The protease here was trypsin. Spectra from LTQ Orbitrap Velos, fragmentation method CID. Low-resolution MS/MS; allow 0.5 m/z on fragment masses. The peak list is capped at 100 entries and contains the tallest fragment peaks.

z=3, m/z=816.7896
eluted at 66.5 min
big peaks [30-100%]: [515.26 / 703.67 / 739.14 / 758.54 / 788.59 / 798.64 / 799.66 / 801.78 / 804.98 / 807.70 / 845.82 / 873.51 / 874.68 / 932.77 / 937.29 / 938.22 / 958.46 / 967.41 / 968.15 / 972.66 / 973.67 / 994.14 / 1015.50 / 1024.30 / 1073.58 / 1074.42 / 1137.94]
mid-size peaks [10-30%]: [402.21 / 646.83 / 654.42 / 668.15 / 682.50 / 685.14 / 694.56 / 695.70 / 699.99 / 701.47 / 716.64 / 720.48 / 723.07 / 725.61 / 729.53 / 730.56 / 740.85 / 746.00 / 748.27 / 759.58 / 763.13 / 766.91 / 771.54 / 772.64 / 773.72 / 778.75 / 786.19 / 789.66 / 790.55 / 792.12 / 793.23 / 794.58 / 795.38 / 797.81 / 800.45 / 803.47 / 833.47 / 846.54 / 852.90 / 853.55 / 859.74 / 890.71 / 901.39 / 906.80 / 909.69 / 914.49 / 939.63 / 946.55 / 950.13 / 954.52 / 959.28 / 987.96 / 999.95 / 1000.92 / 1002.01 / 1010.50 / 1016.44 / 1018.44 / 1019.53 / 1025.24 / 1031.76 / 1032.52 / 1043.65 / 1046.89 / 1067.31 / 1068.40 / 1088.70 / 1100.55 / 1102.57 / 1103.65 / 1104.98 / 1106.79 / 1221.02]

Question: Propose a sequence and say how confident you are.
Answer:
#1 VLEEPLRQLAANAAVDGSVIVQR: near certain, 99%

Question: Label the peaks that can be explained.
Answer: 402.21 -> y3 +VQR, 515.26 -> y4 +I, 701.47 -> y6 +SV, 758.54 -> y7 +G, 873.51 -> y8 +D, 972.66 -> y9 +V, 1043.65 -> y10 +A, 668.15 -> b12++, 703.67 -> b13++ +A, 739.14 -> b14++ +A, 788.59 -> b15++ +V, 845.82 -> b16++ +D, 967.41 -> b19++ +GSV, 1024.30 -> b20++ +I, 1073.58 -> b21++ +V, 1137.94 -> b22++ +Q, 759.58 -> y7 M+1, 973.67 -> y9 M+1

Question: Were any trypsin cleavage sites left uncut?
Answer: 1, C-terminal to R7.

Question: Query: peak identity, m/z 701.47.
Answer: Ion y6 is the peak at m/z 701.47: the last 6 residues (SVIVQR), charge 1+.

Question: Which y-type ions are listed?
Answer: y3, y4, y6, y7, y8, y9 and y10.